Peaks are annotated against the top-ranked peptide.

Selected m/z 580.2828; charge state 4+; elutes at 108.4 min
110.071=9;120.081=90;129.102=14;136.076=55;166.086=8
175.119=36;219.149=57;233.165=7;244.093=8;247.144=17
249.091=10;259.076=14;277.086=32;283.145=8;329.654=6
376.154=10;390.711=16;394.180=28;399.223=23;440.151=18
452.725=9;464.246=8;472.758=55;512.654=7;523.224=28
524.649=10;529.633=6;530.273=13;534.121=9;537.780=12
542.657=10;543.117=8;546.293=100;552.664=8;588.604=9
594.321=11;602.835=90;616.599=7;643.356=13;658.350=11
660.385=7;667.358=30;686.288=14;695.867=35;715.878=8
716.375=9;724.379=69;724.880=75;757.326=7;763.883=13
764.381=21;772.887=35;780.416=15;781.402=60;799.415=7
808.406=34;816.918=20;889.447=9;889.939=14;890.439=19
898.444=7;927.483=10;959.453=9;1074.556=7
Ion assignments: 175.119 -> y1 | 660.385 -> y5 | 399.223 -> y6++ | 472.758 -> y7++ | 546.293 -> y8++ | 602.835 -> y9++ | 667.358 -> y10++ | 695.867 -> y11++ | 464.246 -> y11+++ | 724.379 -> y12++ | 781.402 -> y13++ | 816.918 -> y14++ | 898.444 -> y15++ | 247.144 -> b2 | 394.180 -> b3 | 523.224 -> b4 | 686.288 -> b5 | 757.326 -> b6 | 530.273 -> y4-NH3 | 643.356 -> y5-NH3 | 780.416 -> y6-NH3 | 390.711 -> y6-NH3++ | 927.483 -> y7-NH3 | 1074.556 -> y8-NH3 | 537.780 -> y8-NH3++ | 594.321 -> y9-NH3++ | 658.350 -> y10-H2O++ | 772.887 -> y13-NH3++ | 808.406 -> y14-NH3++ | 889.447 -> y15-H2O++ | 889.939 -> y15-NH3++ | 219.149 -> a2 | 244.093 -> internal-GGE | 249.091 -> internal-M(ox)E-CO | 259.076 -> internal-M(ox)E-H2O | 277.086 -> internal-M(ox)E | 376.154 -> internal-VM(ox)E | 440.151 -> internal-M(ox)EY | 110.071 -> Imm-H | 120.081 -> Imm-F | 136.076 -> Imm-Y | 724.880 -> y12++ isotope | 890.439 -> y15-NH3++ isotope
Peptide call: FVM(ox)EYANGGELFFHLSRER
ID confidence: firm, 99%
Could also be: none in contention
Modifications: oxidation on M3 | Monoisotopic mass: 2317.0950 Da | Error: +3.1 ppm | Share of listed intensity explained: 86% | Bond coverage: 14 of 18 | Measured neutral mass: 2317.102 Da | Cleavage: one end was not made by the enzyme | Order not fixed by the main ion series: F1-V2, L15-E18

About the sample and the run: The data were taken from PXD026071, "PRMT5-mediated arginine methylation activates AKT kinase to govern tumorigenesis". The specimen is from Homo sapiens. The sample was digested using trypsin. The spectra come from Orbitrap Fusion Lumos, and fragmentation was by HCD.